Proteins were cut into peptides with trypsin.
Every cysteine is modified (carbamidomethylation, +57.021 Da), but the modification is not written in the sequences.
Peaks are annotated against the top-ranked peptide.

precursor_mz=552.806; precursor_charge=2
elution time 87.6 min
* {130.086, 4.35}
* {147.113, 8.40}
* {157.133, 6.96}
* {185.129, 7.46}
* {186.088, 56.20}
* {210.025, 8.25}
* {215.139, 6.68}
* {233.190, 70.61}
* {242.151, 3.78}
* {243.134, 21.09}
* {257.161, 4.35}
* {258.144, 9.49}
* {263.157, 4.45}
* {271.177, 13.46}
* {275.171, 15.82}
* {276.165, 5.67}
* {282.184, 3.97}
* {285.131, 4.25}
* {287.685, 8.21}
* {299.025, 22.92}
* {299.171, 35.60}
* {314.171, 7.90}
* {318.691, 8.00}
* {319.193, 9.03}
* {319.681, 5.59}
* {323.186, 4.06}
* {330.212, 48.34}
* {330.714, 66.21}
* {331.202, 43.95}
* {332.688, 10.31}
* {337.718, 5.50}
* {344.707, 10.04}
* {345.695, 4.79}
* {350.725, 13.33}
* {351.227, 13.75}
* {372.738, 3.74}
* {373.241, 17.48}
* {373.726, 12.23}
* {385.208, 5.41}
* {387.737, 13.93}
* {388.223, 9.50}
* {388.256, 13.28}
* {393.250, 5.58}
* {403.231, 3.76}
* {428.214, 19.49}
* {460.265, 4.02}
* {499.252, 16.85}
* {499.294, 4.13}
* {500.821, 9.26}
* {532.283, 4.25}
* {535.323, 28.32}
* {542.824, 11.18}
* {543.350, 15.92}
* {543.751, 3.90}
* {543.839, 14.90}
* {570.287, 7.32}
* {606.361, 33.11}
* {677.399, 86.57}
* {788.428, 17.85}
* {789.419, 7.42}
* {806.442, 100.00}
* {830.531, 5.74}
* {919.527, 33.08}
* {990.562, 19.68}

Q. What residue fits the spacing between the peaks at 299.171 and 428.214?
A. Peak-to-peak difference 129.043; matches glutamate (E), residue mass 129.043.

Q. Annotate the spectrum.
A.
mz,ion
147.113,y(1) +K
275.171,y(2) +Q
388.256,y(3) +L
535.323,y(4) +F
606.361,y(5) +A
677.399,y(6) +A
806.442,y(7) +E
919.527,y(8) +L
460.265,y(8)++
990.562,y(9) +A
186.088,b(2) +(+43.01)-AA
299.171,b(3) +L
428.214,b(4) +E
499.252,b(5) +A
570.287,b(6) +A
130.086,y(1)-NH3
257.161,y(2)-H2O
258.144,y(2)-NH3
788.428,y(7)-H2O
789.419,y(7)-NH3
271.177,a(3)
157.133,internal AL-CO
185.129,internal AL
215.139,internal LE-CO
242.151,internal LQ
243.134,internal LE
314.171,internal ALE
385.208,internal ALEA
403.231,internal AAFL

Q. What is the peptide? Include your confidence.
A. (+43.01)-AALEAAFLQK, 0.90

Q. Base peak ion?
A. m/z 806.442 represents y(7), namely the last 7 residues (EAAFLQK), charge 1+.